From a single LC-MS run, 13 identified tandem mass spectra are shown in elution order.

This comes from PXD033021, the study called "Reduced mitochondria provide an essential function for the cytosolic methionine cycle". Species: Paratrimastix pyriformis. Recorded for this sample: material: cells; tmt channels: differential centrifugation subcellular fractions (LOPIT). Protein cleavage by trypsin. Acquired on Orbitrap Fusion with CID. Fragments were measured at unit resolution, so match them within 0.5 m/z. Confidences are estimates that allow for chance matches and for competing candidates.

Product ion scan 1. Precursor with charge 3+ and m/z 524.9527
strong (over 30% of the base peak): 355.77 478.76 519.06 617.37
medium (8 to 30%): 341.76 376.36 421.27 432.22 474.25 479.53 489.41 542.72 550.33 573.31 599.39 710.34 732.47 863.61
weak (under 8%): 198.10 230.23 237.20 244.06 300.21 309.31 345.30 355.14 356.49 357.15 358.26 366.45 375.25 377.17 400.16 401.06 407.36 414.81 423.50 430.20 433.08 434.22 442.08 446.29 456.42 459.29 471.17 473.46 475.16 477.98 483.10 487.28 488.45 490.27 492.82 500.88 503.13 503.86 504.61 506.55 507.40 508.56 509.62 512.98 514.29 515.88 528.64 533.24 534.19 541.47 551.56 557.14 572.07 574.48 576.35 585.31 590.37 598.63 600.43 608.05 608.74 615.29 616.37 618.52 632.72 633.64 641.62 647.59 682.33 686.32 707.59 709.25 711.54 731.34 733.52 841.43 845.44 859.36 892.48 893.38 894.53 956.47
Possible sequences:
1. (+229.16)-DEVHMN(+0.98)QIK(+229.16) | secure
Formula: C62[13C]8H115N15[15N]2O21S
Protein: Beta-alanine synthase (PAPYR_7641, A0ABQ8UCJ0)
Ion assignments: b6^2 = 478.76 | y3 = 617.37 | b4^2 = 355.77 | prec-18^3 = 519.06 | y4 = 732.47 | b4 = 710.34 | y2 = 489.41 | b7^2 = 542.72 | y7^2 = 550.33 | y1 = 376.36 | b2 = 474.25 | y5^2 = 432.22 | b3 = 573.31 | b5^2 = 421.27 | y5 = 863.61 | b8^2 or y3-18 = 599.39 | y3 iso1 = 618.52 | y4 iso1 = 733.52 | y6^2 = 500.88 | b4 iso1 = 711.54 | y1 iso1 = 377.17 | b1 = 345.30 | y2 iso1 = 490.27 | a2 = 446.29 | b2 iso1 = 475.16 | b3 iso1 = 574.48

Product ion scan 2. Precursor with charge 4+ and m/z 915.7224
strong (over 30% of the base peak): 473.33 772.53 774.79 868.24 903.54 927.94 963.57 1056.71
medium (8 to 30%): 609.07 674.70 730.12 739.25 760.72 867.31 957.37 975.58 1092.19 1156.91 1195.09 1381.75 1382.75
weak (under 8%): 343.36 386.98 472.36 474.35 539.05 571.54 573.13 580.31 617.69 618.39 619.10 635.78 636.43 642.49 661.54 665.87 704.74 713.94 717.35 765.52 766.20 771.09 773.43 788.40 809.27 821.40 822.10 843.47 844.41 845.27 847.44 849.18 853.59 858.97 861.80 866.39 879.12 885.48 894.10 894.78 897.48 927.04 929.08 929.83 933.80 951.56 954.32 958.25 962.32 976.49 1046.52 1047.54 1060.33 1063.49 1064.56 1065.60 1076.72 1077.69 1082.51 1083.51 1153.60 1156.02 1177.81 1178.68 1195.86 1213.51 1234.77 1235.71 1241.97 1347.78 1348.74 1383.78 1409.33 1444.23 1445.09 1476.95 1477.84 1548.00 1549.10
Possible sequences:
1. (+229.16)-ITGC(+57.02)VSQTTGLEAWAPDTN(+0.98)RPGATTAPSDPK(+229.16) via the M+1 peak | probable
Formula: C151[13C]8H254N40[15N]2O54S
Protein: Protein kinase domain-containing protein (PAPYR_9454, A0ABQ8U8A8)
Ion assignments: y17^2 = 963.57 | y16^2 = 927.94 | b13^2 = 774.79 | y18^2 = 1056.71 | y2 = 473.33 | y5 = 772.53 | b12^2 = 739.25 | y19^2 = 1092.19 | b11^2 = 674.70 | b7-18 = 957.37 | b5 = 760.72 | b20^2 = 1195.09 | y20^2 = 1156.91 | b7 = 975.58 | b26^2 = 1444.23 | y2 iso1 = 474.35 | y5 iso1 = 773.43 | b9 = 1177.81 | b8 = 1076.72 | b13 iso1 = 1549.10 | b6 = 847.44 | b7 iso1 = 976.49 | b13 = 1548.00 | b4 = 661.54 | y6 = 843.47 | b7-18 iso1 = 958.25 | b12 = 1476.95 | b8 iso1 = 1077.69 | b11 = 1347.78 | b9 iso1 = 1178.68 | b1 = 343.36 | b11 iso1 = 1348.74 | b12 iso1 = 1477.84

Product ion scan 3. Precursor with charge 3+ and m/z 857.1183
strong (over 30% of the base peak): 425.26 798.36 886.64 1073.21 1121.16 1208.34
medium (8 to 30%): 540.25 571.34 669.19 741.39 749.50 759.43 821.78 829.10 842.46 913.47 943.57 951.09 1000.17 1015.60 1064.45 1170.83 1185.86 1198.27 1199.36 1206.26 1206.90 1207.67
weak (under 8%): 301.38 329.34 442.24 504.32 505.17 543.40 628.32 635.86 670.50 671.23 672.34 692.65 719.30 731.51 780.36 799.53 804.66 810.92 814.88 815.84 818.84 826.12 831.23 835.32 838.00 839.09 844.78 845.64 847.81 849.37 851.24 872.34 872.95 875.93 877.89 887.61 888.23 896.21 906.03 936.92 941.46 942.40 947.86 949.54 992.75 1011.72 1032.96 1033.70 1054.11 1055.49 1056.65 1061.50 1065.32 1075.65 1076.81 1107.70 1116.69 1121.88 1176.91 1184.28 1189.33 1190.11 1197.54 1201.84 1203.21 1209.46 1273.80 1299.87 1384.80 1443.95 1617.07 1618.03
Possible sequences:
1. (+229.16)-VIETSLAELNK(+229.16)N(+0.98)EEDSYR | secure
Formula: C105[13C]8H183N25[15N]2O40
Protein: Small ribosomal subunit protein eS1 (PAPYR_7899, A0ABQ9YMN6)
Ion assignments: b15^2 = 1073.21 | b12^2 = 886.64 | y6 = 798.36 | y3 = 425.26 | y17^2 = 1121.16 | y10^2 = 749.50 | b11^2 = 829.10 | b14^2 = 1015.60 | b3 = 571.34 | b13^2 = 951.09 | y7 = 913.47 | b5 = 759.43 | y15^2 = 1000.17 | y4 = 540.25 | b7 = 943.57 | y5 = 669.19 | b17^2 = 1198.27 | b9 = 1185.86 | b5-18 = 741.39 | y6-18 = 780.36 | b1 = 329.34 | b2 = 442.24 | y6 iso1 = 799.53 | b16^2 = 1116.69 | b4 = 672.34 | y13^2 = 906.03 | b10 = 1299.87 | y12^2 = 849.37 | a3 = 543.40 | y9 = 1384.80 | y14^2 = 949.54 | y8^2 = 635.86

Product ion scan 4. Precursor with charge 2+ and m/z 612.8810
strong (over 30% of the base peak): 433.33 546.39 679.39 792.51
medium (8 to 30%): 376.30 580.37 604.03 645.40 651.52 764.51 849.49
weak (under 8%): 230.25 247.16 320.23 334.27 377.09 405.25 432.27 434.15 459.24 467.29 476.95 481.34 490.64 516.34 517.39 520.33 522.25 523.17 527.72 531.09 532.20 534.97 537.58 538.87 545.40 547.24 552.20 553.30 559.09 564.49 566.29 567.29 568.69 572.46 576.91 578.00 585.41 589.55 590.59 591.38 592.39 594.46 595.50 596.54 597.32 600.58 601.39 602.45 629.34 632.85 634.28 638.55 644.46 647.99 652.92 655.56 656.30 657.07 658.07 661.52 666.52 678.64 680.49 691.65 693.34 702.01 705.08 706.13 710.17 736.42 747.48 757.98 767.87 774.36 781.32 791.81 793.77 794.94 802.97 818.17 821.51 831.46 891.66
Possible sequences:
1. LGYVFVIGK(+229.16) | secure
Formula: C58[13C]4H98N11[15N]O13
Protein: 40S ribosomal protein S4 (PAPYR_1724, A0ABQ8UVP0)
Ion assignments: y2 = 433.33 | y5 = 792.51 | y3 = 546.39 | b6 = 679.39 | y1 = 376.30 | y4 = 645.40 | b5 = 580.37 | b8 = 849.49 | prec-18^2 = 604.03 | a7 = 764.51 | y2 iso1 = 434.15 | a4 = 405.25 | b3 = 334.27 | y3 iso1 = 547.24 | b6-18 = 661.52 | b6 iso1 = 680.49 | y6 = 891.66

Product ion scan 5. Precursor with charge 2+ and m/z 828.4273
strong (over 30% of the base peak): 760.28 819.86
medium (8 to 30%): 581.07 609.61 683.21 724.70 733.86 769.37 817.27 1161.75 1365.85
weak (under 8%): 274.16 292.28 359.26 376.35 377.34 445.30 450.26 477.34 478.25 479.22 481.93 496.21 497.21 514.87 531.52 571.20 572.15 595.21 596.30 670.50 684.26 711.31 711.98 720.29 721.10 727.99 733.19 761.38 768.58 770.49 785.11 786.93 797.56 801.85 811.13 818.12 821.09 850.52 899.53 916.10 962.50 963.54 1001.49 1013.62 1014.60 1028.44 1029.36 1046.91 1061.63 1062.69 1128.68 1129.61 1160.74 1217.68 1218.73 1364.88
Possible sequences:
1. (+229.16)-QSPQYEVVGFTAT | probable
Formula: C72[13C]4H115N16[15N]O24
Protein: Cobalamin synthesis protein P47K (PAPYR_6463, A0ABQ8UME8)
Specificity: one end was not made by the enzyme
Ion assignments: prec-18^2 = 819.86 | b8 = 1160.74 | b4 = 670.50 | b7 = 1061.63 | y5 = 496.21 | y5-18 = 478.25 | y6 = 595.21 | b10 = 1364.88 | y3 = 292.28

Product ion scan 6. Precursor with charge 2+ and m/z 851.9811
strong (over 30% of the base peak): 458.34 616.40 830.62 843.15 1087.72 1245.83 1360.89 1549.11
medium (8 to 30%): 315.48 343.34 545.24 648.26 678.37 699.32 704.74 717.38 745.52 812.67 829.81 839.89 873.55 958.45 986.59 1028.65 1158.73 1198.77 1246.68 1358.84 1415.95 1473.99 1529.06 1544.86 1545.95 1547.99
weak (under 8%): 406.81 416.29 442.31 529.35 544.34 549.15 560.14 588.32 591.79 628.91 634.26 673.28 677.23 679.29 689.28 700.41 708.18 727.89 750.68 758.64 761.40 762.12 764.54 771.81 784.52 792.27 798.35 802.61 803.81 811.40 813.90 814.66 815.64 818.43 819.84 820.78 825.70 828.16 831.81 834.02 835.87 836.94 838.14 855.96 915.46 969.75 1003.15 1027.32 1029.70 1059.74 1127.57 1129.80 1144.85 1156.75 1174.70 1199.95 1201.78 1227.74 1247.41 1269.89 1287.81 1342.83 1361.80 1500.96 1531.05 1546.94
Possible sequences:
1. (+229.16)-IDSATLQQ(+0.98)SIAGIR | secure
Formula: C70[13C]4H128N19[15N]O25
Protein: 60S ribosomal protein L10a (PAPYR_5675, A0ABQ8UKK6)
Ion assignments: y12 = 1245.83 | prec-18^2 = 843.15 | b2 = 458.34 | y13 = 1360.89 | y6 or b4 = 616.40 | y10 = 1087.72 | b6 = 830.62 | b5 = 717.38 | b7 = 958.45 | y9 = 986.59 | y11 = 1158.73 | b5-18 = 699.32 | b3 = 545.24 | y8 = 873.55 | b1 = 343.34 | b11 = 1358.84 | b13 = 1529.06 | y7 = 745.52 | a1 = 315.48 | b6-18 = 812.67 | y12 iso1 = 1246.68 | b12 = 1415.95 | a6 = 802.61 | b6 iso1 = 831.81 | b9 = 1174.70 | b9-18 = 1156.75 | b10 = 1287.81 | b10-18 = 1269.89 | y12-18 = 1227.74 | y5 = 529.35 | y13 iso1 = 1361.80 | y4 = 416.29 | b5-18 iso1 = 700.41 | a13 = 1500.96 | y13-18 = 1342.83

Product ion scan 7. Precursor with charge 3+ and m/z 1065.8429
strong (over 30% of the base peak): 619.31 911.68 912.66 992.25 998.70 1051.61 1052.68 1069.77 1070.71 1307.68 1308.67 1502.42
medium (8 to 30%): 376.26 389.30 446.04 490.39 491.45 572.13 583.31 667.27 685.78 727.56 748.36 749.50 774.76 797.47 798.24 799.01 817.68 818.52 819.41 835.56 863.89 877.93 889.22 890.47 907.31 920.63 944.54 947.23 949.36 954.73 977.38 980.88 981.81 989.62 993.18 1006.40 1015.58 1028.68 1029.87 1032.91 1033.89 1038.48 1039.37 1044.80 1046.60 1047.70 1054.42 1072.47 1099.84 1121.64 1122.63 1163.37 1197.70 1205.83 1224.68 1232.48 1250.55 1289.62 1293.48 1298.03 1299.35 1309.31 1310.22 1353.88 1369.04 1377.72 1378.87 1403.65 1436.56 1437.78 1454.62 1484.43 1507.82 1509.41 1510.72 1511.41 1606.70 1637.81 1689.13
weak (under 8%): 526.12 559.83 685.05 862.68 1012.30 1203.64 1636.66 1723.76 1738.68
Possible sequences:
1. (+229.16)-APSSILLSAPMSSSEAEGEEDEEETTIR via the M+1 peak | secure
Formula: C129[13C]4H217N32[15N]O55S
Protein: TBC1 domain family member 31 (PAPYR_2351, A0ABQ8UQ72)
Ion assignments: y11 = 1307.68 | b8 = 998.70 | b9 = 1069.77 | b7 = 911.68 | b9-18 = 1051.61 | b9 iso1 = 1070.71 | y5 = 619.31 | y11 iso1 = 1308.67 | y8 = 992.25 | b9-18 iso1 = 1052.68 | y4 = 490.39 | y9 = 1121.64 | b17^2 = 944.54 | y13 = 1507.82 | y6 = 748.36 | b27^2 = 1510.72 | y3 = 389.30 | y8 iso1 = 993.18 | y10 = 1250.55 | y9 iso1 = 1122.63 | y12 = 1436.56 | y17^2 = 949.36 | y6 iso1 = 749.50 | y11-18 = 1289.62 | b25^2 = 1403.65 | y14 = 1636.66 | y15^2 = 862.68 | y15 = 1723.76

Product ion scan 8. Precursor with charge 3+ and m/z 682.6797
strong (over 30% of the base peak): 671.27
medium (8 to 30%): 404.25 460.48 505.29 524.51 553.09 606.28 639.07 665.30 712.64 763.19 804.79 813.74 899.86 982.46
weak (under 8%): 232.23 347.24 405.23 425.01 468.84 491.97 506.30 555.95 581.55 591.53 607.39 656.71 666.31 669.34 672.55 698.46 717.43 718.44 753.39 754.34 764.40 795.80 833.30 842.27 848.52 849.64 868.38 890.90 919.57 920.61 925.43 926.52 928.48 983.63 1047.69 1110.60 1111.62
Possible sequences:
1. (+229.16)-VIAGFM(+15.99)AQGGDFTTGDGR via the M+1 peak | probable
Formula: C85[13C]4H138N23[15N]O29S
Protein: peptidylprolyl isomerase (PAPYR_6944, A0ABQ8UJG5)
Ion assignments: y4 = 404.25 | y6 = 606.28 | y5 = 505.29 | y10 = 982.46 | y10 iso1 = 983.63 | y2 = 232.23 | y3 = 347.24 | y9 = 925.43 | y7 = 753.39 | y11^2 = 555.95 | b5 = 717.43 | y6 iso1 = 607.39 | y12^2 = 591.53 | y10^2 = 491.97 | y9 iso1 = 926.52 | y5 iso1 = 506.30 | y4 iso1 = 405.23 | y8 = 868.38 | y11 = 1110.60 | b5 iso1 = 718.44 | y11 iso1 = 1111.62

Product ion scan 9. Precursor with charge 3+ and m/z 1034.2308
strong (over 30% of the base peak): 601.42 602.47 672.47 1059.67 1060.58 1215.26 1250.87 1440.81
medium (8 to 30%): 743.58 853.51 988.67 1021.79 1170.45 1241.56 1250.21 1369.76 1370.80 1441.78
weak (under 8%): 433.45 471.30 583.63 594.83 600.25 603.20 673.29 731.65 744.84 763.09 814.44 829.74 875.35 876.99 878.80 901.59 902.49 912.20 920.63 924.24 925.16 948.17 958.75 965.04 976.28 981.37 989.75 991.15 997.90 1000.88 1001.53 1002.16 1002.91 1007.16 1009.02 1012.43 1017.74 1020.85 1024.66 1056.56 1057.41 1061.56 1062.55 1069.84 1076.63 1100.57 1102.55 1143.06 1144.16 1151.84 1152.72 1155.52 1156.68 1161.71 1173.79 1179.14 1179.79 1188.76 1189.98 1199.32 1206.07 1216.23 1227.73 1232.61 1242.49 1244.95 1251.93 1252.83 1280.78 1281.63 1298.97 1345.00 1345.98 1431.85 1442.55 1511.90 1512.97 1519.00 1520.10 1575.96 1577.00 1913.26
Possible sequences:
1. (+229.16)-LQLFGSLAPSTSSGPPAASAESAAAPAGK(+229.16) via the M+1 peak | secure
Formula: C131[13C]8H225N33[15N]2O44
Protein: CCR4-NOT transcription complex subunit 1 (PAPYR_2662, A0ABQ8UNT2)
Ion assignments: y4 = 601.42 | b8 = 1059.67 | y5 = 672.47 | b8 iso1 = 1060.58 | y4 iso1 = 602.47 | y6 = 743.58 | b23-18^2 = 1170.45 | b7 = 988.67 | y15^2 = 763.09 | y5 iso1 = 673.29 | b14 = 1575.96 | b4 = 731.65 | y8 = 901.59 | y11 = 1188.76 | b7 iso1 = 989.75 | y2 = 433.45 | b23^2 = 1179.14 | y22^2 = 1056.56 | b12 = 1431.85 | b14 iso1 = 1577.00 | y8 iso1 = 902.49 | b2 = 471.30 | b13 = 1519.00

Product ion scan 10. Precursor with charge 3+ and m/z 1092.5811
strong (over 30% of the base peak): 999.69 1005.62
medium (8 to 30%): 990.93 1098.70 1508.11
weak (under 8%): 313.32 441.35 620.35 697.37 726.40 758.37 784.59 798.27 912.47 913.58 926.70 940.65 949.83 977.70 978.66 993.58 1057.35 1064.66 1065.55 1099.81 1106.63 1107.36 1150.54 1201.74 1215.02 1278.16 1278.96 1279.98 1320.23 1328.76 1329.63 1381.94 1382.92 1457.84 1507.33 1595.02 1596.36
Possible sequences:
1. (+229.16)-VNPDASVWPSVGGVWAFGGVSGAQTK(+229.16)PF | probable
Formula: C147[13C]8H229N35[15N]2O41
Protein: dihydropyrimidine dehydrogenase (NADP(+)) (PAPYR_2780, A0ABQ8UP25)
Specificity: one end was not made by the enzyme
Ion assignments: b17^2 = 999.69 | b26^3 = 1005.62 | b17-18^2 = 990.93 | b8 = 1098.70 | b26^2 = 1507.33 | b7 = 912.47 | b8 iso1 = 1099.81 | b25^2 = 1328.76 | b7 iso1 = 913.58 | b21^2 = 1150.54 | y7 = 977.70 | b16^2 = 926.70 | b24^2 = 1278.16 | b11 = 1381.94 | b14 = 1595.02 | b11 iso1 = 1382.92 | y7 iso1 = 978.66

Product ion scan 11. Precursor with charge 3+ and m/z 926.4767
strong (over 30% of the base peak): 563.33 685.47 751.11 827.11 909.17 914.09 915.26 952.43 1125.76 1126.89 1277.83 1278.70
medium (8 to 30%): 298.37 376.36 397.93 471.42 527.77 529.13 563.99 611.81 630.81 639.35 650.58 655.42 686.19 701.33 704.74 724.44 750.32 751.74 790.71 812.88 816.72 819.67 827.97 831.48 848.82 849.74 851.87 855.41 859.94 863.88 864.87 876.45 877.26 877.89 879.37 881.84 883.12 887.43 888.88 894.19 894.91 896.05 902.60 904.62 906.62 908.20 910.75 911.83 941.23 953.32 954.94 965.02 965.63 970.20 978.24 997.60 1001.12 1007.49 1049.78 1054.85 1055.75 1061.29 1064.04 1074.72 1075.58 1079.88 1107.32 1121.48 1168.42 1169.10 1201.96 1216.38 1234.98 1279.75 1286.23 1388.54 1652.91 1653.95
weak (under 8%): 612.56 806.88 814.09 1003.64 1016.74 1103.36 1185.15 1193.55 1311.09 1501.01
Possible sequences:
1. (+229.16)-TPTPPAFLAPFMPQ(+0.98)VPTTSEFDR | probable
Formula: C126[13C]4H194N27[15N]O37S
Protein: Transmembrane CLPTM1 family protein (PAPYR_3652, A0ABQ8UM54)
Ion assignments: y14^2 = 827.11 | b9 = 1125.76 | b12^2 = 751.11 | y11 = 1277.83 | b9 iso1 = 1126.89 | y11 iso1 = 1278.70 | b11^2 = 685.47 | y8 = 952.43 | y8 iso1 = 953.32 | y11^2 = 639.35 | y14 = 1652.91 | y14 iso1 = 1653.95 | y7 = 855.41 | b13-18^2 = 790.71 | b12 = 1501.01 | b17-18^2 = 1003.64

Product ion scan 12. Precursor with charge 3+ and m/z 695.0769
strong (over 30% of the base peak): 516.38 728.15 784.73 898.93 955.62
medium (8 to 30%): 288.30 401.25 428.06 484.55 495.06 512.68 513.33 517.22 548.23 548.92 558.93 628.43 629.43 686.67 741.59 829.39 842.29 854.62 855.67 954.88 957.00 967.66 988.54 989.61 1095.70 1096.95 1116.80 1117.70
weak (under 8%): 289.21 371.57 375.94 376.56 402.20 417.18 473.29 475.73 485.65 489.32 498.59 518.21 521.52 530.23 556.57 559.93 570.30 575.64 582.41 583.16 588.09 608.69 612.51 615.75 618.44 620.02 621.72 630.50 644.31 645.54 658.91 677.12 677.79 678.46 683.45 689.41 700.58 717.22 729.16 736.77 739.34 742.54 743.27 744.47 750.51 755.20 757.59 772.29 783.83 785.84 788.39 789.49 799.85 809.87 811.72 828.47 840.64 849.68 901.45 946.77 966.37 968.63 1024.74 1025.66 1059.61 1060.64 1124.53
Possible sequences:
1. (+229.16)-VVALELLGAC(+57.02)QALDILR | secure
Formula: C90[13C]4H164N23[15N]O26S
Protein: Histidine ammonia-lyase (PAPYR_117, A0ABQ8UWS1)
Ion assignments: b12^2 = 728.15 | b15^2 = 898.93 | y4 = 516.38 | b13^2 = 784.73 | b8^2 = 513.33 | b7^2 = 484.55 | y5 = 629.43 | b14^2 = 842.29 | b7 = 967.66 | y2 = 288.30 | b6 = 854.62 | b5 = 741.59 | y4 iso1 = 517.22 | b6^2 = 428.06 | y8 = 988.54 | y8^2 = 495.06 | y3 = 401.25 | y10^2 = 558.93 | b9 = 1095.70 | b6 iso1 = 855.67 | b10^2 = 628.43 | b7 iso1 = 968.63 | b4 = 612.51 | y5 iso1 = 630.50 | y9 = 1059.61 | b5 iso1 = 742.54 | y3 iso1 = 402.20 | b8 = 1024.74

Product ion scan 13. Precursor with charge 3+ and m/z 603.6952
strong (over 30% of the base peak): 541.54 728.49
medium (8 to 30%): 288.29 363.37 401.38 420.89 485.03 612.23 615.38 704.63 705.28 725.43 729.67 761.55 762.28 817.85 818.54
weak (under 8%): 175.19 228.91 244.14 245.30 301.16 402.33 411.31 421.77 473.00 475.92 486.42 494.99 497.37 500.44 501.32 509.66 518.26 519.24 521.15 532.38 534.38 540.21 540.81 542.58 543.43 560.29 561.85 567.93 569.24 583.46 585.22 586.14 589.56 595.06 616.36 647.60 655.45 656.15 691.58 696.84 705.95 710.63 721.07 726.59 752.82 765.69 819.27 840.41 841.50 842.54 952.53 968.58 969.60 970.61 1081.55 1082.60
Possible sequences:
1. (+229.16)-APVN(+0.98)IDQLIDVILR | probable
Formula: C79[13C]4H142N19[15N]O24
Protein: Acetyl-CoA synthetase (PAPYR_1269, A0ABQ8UX06)
Ion assignments: b8^2 = 541.54 | y6 = 728.49 | b7^2 = 485.03 | b12^2 = 761.55 | y5 = 615.38 | y6 iso1 = 729.67 | b11^2 = 705.28 | b13^2 = 817.85 | b5 = 725.43 | b6^2 = 420.89 | y2 = 288.29 | b4 = 612.23 | y3 = 401.38 | b5^2 = 363.37 | b10^2 = 655.45 | y5 iso1 = 616.36 | y8 = 969.60 | y4 = 500.44 | b7 = 968.58 | y7 = 841.50 | y3 iso1 = 402.33 | y1 = 175.19 | b8-18^2 = 532.38 | b1 = 301.16 | b6 = 840.41 | b5 iso1 = 726.59 | y4 iso1 = 501.32 | b8 = 1081.55 | y8 iso1 = 970.61